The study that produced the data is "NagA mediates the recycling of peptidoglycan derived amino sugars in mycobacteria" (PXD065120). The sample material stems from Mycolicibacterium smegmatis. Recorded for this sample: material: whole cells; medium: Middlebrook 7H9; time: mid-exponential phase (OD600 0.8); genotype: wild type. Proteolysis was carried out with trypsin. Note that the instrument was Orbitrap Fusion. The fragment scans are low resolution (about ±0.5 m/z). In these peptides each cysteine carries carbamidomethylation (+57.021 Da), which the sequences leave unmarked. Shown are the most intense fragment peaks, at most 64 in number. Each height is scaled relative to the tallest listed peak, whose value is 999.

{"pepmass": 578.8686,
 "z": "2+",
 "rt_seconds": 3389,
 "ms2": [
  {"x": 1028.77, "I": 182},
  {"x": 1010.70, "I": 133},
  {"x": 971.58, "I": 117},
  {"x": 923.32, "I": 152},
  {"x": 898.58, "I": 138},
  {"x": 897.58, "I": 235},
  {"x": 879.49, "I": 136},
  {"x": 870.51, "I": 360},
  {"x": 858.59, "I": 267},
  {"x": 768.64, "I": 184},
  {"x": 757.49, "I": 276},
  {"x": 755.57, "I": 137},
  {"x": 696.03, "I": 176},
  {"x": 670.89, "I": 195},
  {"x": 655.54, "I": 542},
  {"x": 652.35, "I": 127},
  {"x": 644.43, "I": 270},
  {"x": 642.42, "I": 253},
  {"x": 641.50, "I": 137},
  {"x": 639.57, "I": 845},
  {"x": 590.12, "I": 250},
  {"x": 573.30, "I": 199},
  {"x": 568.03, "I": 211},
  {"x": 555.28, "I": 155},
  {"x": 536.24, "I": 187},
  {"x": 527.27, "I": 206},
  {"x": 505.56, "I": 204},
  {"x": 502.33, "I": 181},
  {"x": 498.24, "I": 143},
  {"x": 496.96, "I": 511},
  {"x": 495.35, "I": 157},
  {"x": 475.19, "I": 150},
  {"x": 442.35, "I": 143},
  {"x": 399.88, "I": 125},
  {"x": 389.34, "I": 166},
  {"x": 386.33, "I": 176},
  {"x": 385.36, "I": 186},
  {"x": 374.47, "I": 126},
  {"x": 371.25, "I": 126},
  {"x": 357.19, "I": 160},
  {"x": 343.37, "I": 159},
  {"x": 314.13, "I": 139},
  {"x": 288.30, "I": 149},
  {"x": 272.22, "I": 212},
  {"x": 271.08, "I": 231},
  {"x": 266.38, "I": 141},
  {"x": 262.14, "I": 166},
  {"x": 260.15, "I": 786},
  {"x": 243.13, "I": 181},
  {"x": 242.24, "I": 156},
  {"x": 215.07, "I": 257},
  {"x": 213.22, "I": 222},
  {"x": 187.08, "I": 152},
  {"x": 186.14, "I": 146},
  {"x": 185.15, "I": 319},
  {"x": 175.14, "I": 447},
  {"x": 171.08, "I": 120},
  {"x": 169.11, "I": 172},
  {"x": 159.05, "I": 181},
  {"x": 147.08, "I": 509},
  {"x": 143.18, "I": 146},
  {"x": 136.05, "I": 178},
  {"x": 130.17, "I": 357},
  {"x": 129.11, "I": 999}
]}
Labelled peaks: 147.08 [y1], 260.15 [y2], 389.34 [y3], 502.33 [y4], 573.30 [y5], 644.43 [y6], 757.49 [y7], 858.59 [y8], 971.58 [y9], 1028.77 [y10], 186.14 [b2], 655.54 [b7], 768.64 [b8], 897.58 [b9], 1010.70 [b10], 129.11 [y1-H2O], 242.24 [y2-H2O], 371.25 [y3-H2O], 169.11 [b2-NH3], 495.35 [b5-H2O], 879.49 [b9-H2O], 898.58 [b9 13C]
Top candidate: KGLTLAALELK
Confidence: near certain, 99%
Also possible: none close
Molecular formula: C53H97N13O15 | Calculated mass: 1155.7227 Da | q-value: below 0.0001 | From protein: Nucleoside diphosphate kinase (ndk, O85501) | Residues: 29-39 | Organism: Mycolicibacterium smegmatis | Neutral mass: 1155.723 Da